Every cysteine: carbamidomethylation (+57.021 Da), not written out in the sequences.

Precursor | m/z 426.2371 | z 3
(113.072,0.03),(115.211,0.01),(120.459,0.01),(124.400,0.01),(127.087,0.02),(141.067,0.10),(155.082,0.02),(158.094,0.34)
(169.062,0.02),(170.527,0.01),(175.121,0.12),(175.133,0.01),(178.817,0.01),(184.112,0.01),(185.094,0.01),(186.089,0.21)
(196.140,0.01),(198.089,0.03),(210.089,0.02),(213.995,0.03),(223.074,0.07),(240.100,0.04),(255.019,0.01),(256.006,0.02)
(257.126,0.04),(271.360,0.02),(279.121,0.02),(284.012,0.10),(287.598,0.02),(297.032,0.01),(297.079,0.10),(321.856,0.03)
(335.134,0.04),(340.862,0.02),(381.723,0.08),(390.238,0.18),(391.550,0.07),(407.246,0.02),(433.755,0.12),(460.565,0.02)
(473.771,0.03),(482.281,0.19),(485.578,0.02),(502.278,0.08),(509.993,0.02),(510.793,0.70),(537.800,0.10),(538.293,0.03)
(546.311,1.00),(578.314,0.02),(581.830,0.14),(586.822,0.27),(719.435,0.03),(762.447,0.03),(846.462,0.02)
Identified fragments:
175.121 → y1
390.238 → y6(2+)
433.755 → y7(2+)
482.281 → y8(2+)
510.793 → y9(2+)
340.862 → y9(3+)
546.311 → y10(2+)
581.830 → y11(2+)
186.089 → b2
257.126 → b3
762.447 → y6-NH3
381.723 → y6-NH3(2+)
473.771 → y8-NH3(2+)
502.278 → y9-NH3(2+)
537.800 → y10-NH3(2+)
169.062 → b2-NH3
240.100 → b3-NH3
158.094 → a2
127.087 → int GP-CO
155.082 → int GP
185.094 → int PS
Candidate sequences: {"NAAGPSPHTLRR": 0.99}
Modified residues: none
Elemental formula: C53H89N21O16
Error: +7.7 ppm
Cleavages seen: 7 of 11
From protein: Rho GTPase-activating protein 17 (ARHGAP17, Q68EM7)
Stretches of unproven order: P7-R11

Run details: In terms of species, the sample is from Homo sapiens. The fragmentation method was HCD.